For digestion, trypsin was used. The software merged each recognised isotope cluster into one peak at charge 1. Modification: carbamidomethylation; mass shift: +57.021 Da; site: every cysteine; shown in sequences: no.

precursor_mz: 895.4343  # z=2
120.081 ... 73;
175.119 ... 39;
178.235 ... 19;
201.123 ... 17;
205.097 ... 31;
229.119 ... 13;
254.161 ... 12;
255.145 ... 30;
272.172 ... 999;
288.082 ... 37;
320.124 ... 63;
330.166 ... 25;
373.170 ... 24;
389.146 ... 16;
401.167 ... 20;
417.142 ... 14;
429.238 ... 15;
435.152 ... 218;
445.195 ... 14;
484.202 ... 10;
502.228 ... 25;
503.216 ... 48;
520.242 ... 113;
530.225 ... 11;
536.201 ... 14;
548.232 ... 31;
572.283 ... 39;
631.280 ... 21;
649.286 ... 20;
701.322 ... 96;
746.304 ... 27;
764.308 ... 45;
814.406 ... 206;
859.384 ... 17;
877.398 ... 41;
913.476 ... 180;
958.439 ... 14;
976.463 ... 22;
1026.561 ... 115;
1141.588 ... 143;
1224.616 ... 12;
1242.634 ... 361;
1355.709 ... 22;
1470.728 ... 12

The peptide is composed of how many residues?
The peptide has 16 residues.

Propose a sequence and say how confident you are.
FGDDITDLVIENADPR - 99%

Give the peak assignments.
120.081 = imm(F), 175.119 = y1, 201.123 = DI-CO internal, 205.097 = b2, 229.119 = DI internal, 254.161 = y2-H2O, 255.145 = y2-NH3, 272.172 = y2, 288.082 = GDD internal, 320.124 = b3, 330.166 = DIT internal, 401.167 = GDDI internal, 417.142 = b4-H2O, 429.238 = TDLV internal, 435.152 = b4, 445.195 = DDIT internal, 520.242 = a5, 530.225 = b5-H2O, 548.232 = b5, 572.283 = y5, 649.286 = b6, 701.322 = y6, 746.304 = b7-H2O, 764.308 = b7, 814.406 = y7, 859.384 = b8-H2O, 877.398 = b8, 913.476 = y8, 976.463 = b9, 1026.561 = y9, 1141.588 = y10, 1224.616 = y11-H2O, 1242.634 = y11, 1355.709 = y12

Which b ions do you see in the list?
b2, b3, b4, b5, b6, b7, b8 and b9.

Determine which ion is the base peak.
The peak at m/z 272.172 comes from y2, that is, the last 2 residues (PR), charge 1+.

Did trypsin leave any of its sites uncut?
Missed cleavages: none.